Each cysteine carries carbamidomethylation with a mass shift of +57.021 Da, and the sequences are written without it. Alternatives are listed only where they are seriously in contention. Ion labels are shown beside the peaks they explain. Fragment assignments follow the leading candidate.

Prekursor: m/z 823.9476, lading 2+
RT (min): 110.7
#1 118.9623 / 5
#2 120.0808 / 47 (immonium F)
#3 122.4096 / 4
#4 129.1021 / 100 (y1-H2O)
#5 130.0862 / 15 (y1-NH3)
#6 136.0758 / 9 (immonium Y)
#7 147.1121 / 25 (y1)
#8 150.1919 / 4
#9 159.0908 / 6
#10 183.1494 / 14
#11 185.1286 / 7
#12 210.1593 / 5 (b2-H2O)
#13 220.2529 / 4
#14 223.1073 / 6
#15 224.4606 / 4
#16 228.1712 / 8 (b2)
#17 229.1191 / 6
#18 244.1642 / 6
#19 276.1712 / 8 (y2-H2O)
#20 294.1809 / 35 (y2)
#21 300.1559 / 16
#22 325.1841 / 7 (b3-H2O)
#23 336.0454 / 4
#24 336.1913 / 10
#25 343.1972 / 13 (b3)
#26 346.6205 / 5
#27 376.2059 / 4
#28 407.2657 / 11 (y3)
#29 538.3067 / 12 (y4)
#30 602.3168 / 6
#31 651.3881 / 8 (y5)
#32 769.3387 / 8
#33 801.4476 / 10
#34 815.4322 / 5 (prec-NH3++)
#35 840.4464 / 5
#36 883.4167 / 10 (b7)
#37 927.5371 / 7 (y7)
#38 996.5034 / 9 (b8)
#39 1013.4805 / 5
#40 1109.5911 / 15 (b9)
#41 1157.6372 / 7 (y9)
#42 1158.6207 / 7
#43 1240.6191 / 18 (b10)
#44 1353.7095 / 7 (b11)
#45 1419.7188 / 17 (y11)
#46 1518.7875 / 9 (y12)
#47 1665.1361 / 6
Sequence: KVDFTEYLLMIFK (99%)
PTMs: none | Calculated monoisotopic mass: 1645.8790 Da | Precursor error: +1.0 ppm | Explained intensity: 73% | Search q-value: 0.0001 | Source protein: Hornerin (HRNR, Q86YZ3) | Residues: 68-80 | Protein's organism: Homo sapiens | Measured neutral mass: 1645.881 Da | Order not shown by the fragments: T5-E6

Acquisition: The sample under study is from Homo sapiens. Sample details: material: wound fluid; clinical group: fingertip amputation wound; treatment: silicone finger cap. Proteins were cut into peptides with trypsin. Acquisition was done on Q Exactive HF.